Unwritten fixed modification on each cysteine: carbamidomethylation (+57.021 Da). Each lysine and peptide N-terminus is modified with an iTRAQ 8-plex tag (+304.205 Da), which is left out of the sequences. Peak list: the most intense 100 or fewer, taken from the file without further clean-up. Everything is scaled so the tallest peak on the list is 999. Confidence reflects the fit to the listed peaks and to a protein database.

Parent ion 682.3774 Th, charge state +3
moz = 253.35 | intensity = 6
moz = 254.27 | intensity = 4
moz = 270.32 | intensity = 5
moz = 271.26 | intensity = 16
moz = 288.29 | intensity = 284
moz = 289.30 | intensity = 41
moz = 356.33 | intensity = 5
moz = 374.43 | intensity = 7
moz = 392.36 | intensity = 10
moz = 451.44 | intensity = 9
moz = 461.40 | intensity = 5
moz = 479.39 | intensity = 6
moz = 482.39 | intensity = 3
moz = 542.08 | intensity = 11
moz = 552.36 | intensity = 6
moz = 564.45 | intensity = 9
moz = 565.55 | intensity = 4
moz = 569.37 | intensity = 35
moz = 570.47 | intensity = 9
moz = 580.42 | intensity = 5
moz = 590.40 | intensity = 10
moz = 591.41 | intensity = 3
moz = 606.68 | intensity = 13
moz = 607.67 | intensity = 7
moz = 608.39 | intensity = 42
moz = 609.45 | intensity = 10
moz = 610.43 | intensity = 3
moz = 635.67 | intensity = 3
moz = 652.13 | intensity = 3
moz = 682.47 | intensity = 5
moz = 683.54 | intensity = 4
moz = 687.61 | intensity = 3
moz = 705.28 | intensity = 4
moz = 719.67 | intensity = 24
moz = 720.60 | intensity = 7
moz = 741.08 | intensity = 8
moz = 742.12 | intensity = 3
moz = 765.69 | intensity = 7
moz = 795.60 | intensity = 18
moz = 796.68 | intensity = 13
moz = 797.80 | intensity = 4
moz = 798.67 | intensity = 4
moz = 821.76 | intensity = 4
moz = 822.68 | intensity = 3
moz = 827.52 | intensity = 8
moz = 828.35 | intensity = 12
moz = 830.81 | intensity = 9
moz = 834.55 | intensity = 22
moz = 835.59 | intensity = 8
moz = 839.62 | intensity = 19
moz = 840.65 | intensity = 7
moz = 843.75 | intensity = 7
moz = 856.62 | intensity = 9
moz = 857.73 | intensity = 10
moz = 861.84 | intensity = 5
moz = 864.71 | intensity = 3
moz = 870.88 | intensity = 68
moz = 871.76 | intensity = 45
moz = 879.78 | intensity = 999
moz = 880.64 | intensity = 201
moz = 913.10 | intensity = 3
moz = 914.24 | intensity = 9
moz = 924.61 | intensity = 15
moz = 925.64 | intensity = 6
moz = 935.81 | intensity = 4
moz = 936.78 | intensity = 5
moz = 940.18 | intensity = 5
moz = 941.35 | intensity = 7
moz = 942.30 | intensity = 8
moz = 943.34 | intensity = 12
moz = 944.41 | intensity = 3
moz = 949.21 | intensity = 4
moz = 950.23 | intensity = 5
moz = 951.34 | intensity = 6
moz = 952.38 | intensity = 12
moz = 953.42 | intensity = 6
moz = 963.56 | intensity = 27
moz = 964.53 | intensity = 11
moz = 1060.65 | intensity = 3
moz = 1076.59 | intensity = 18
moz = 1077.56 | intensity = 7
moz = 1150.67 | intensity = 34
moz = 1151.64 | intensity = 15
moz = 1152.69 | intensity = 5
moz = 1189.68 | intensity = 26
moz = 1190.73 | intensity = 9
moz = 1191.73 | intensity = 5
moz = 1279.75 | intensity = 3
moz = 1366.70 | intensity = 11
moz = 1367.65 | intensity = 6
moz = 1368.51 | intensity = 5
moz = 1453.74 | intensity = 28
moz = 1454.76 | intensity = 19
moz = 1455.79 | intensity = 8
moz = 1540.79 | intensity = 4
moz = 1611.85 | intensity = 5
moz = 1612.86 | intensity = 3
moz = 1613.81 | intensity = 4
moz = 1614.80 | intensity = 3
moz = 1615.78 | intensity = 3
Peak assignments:
288.29  y2+
719.67  y12++
608.39  b3+
834.55  b5+
963.56  b6+
1189.68  b8+
879.78  b13++
609.45  b3+ 13C
835.59  b5+ 13C
964.53  b6+ 13C
1190.73  b8+ 13C
Candidates:
1) SSEPEEIIPSRLDIR (prob. 90%)
Mods: only the fixed ones
Chemical formula: C81[13C]7H149N24[15N]O30
Calculated mass: 2044.1107 Da
Error: -0.2 ppm
Intensity explained: 59%
Bond coverage: 5 of 14
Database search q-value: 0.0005
Protein: Tyrosine--tRNA ligase, cytoplasmic (Yars1, Q4KM49)
Residues the ladder does not order: S1-E3, P4-E5, P9-D13, I14-R15

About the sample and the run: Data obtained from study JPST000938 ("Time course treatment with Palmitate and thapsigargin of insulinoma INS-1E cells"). The biological source of the sample is Rattus rattus. Recorded for this sample: material: INS-1E insulinoma cells; strain: INS-1E. Protease used: trypsin. The mass spectrometer used was LTQ Orbitrap Velos, with CID as the fragmentation method. The fragment scans are low resolution (about ±0.5 m/z).